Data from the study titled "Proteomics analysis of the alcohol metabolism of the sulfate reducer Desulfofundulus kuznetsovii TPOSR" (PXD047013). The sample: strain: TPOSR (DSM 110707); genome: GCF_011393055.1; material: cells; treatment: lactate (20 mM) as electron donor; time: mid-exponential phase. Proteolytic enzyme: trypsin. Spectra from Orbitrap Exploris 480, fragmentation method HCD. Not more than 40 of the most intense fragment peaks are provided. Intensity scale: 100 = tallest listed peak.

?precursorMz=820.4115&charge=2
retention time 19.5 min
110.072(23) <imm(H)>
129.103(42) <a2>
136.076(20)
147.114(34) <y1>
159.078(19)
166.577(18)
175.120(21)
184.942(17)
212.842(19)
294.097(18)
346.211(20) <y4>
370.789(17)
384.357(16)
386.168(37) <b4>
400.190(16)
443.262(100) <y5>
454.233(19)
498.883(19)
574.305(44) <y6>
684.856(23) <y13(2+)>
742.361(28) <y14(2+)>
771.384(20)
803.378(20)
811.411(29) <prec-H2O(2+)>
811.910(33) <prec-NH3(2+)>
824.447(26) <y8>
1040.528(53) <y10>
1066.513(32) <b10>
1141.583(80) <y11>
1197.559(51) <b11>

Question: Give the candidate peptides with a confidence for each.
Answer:
1. VGDNITTDHIMPAGAK [0.99]

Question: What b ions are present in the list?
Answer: b4, b10 and b11.